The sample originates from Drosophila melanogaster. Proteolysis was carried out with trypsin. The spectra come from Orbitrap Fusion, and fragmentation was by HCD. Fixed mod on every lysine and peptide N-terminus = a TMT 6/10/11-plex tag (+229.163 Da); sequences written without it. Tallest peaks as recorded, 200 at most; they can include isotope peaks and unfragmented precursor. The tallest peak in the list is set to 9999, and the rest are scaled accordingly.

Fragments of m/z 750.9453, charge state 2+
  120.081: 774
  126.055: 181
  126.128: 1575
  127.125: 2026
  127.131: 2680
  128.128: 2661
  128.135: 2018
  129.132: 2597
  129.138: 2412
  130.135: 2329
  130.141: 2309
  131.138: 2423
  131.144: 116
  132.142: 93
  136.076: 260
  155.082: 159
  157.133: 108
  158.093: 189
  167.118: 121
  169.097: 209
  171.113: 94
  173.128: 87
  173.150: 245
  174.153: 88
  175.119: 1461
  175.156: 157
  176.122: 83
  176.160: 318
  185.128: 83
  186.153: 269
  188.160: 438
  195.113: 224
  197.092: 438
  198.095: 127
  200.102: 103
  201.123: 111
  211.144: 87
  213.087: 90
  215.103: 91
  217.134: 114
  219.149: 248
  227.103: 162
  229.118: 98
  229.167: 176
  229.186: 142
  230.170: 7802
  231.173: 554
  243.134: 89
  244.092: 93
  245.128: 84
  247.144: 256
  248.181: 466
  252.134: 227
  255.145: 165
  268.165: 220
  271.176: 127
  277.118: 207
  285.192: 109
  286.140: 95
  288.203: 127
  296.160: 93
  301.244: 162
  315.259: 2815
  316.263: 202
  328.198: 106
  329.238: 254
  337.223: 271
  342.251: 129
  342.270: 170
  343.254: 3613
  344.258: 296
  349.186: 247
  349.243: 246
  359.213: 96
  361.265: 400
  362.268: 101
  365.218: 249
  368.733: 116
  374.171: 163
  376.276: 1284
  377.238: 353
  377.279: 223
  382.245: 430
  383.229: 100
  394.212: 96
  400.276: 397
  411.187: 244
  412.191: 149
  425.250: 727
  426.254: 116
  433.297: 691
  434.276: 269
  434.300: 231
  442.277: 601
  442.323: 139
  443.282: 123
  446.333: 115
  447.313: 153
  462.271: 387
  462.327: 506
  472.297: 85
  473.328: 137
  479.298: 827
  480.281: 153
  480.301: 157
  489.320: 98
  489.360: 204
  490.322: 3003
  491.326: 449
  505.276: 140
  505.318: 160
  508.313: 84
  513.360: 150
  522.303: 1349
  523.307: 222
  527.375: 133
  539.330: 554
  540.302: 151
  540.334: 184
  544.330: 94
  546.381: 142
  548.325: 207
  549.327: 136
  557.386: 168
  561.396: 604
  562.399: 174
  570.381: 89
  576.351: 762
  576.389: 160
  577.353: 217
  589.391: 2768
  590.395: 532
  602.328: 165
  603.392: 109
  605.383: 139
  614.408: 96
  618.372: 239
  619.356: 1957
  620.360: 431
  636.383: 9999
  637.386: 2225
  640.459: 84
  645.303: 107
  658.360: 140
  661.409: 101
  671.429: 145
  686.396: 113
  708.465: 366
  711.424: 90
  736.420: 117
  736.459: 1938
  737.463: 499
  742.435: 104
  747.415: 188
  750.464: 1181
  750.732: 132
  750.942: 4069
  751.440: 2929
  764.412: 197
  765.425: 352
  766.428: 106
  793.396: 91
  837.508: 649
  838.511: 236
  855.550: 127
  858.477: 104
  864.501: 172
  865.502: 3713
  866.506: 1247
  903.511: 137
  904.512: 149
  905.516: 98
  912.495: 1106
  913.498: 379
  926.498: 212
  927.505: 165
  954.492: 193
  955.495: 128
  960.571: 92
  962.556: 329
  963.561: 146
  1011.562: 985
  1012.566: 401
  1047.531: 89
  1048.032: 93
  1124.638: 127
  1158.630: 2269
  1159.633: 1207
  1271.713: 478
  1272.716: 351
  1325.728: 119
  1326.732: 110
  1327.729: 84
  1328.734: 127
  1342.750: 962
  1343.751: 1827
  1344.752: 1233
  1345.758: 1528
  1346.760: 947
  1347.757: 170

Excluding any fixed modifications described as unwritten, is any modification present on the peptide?
No, there is none to report.

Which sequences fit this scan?
IFVFEPPPGIR
Confidence: 0.99

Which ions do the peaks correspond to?
F immonium	120.081
tag reporter	126.128
tag reporter	127.125
tag reporter	127.131
tag reporter	128.128
tag reporter	128.135
tag reporter	129.132
tag reporter	129.138
tag reporter	130.135
tag reporter	130.141
tag reporter	131.138
tag reporter	131.144
tag reporter M+1	132.142
internal-PG	155.082
y1-NH3	158.093
internal-PP-CO	167.118
internal-GI	171.113
y1	175.119
y1 M+1	176.122
internal-PP	195.113
internal-FV-CO	219.149
internal-EP	227.103
whole tag	230.170
whole tag M+1	231.173
internal-FV	247.144
internal-PPG	252.134
internal-PGI	268.165
y2-NH3	271.176
internal-FE	277.118
y2	288.203
a1	315.259
a1 M+1	316.263
y3-NH3	328.198
b1	343.254
b1 M+1	344.258
internal-PPPG	349.186
internal-PPGI	365.218
internal-FEP	374.171
internal-FVF	394.212
y4-NH3	425.250
y4-NH3 M+1	426.254
y4	442.277
y4 M+1	443.282
internal-PPPGI	462.271
a2	462.327
b2	490.322
b2 M+1	491.326
y5-NH3	522.303
y5-NH3 M+1	523.307
y5	539.330
y5 M+1	540.334
a3	561.396
a3 M+1	562.399
b3	589.391
b3 M+1	590.395
y6-NH3	619.356
y6-NH3 M+1	620.360
y6	636.383
y6 M+1	637.386
a4	708.465
b4	736.459
b4 M+1	737.463
prec-NH3 2+	742.435
y7-H2O	747.415
prec 2+	750.942
prec 2+ M+1	751.440
y7	765.425
y7 M+1	766.428
a5	837.508
a5 M+1	838.511
b5	865.502
b5 M+1	866.506
y8	912.495
y8 M+1	913.498
b6	962.556
b6 M+1	963.561
y9	1011.562
y9 M+1	1012.566
y10	1158.630
y10 M+1	1159.633

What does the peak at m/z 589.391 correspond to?
That's b3 at m/z 589.391, in other words the first 3 residues (IFV), charge 1+.

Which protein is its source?
Dynein heavy chain, cytoplasmic (Dhc64C, P37276), residues 4128 to 4138.